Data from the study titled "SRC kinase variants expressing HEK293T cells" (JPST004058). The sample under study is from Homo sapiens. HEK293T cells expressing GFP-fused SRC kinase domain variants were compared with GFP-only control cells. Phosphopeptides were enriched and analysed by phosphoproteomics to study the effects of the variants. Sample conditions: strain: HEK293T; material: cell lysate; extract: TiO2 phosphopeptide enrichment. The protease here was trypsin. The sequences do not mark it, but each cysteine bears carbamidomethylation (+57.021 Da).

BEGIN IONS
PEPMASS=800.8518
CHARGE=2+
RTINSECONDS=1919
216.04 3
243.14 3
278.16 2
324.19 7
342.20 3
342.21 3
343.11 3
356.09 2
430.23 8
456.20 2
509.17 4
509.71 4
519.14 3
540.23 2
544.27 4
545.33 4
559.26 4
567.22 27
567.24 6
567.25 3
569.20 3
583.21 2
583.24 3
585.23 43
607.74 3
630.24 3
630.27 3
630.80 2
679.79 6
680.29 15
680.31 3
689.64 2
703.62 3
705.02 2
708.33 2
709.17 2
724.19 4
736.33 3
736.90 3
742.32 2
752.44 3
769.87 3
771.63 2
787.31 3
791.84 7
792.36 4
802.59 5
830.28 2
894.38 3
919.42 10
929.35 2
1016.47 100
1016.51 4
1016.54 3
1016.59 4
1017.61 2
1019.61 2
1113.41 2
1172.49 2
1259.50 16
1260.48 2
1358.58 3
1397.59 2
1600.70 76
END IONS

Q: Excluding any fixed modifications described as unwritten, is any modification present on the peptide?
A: Yes, the peptide carries phosphorylation on Y4.

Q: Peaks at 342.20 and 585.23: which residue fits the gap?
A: The step is 243.03; tyrosine (Y) with phosphorylation has residue mass 243.03 and matches it.

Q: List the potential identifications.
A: ELVY(ph)PPDYNPEGK
How sure: 99%
Alternative assignments: none in contention

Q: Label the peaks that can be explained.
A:
- y4, 430.23
- y5, 544.27
- y8, 919.42
- y9, 1016.47
- y10, 1259.50
- y10^2, 630.24
- y11, 1358.58
- y11^2, 679.79
- y12^2, 736.33
- b3, 342.20
- b4, 585.23
- b7, 894.38
- b11, 1397.59
- b3-18, 324.19
- b4-18, 567.22
- precursor-18^2, 791.84
- precursor, 1600.70
- int. VY(ph), 343.11
- imm. Y(ph), 216.04

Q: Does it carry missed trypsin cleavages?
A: There are none.

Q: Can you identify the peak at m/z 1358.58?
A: m/z 1358.58, ion y11, the last 11 residues (VYPPDYNPEGK), charge 1+.

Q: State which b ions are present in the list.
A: b3, b4, b7 and b11.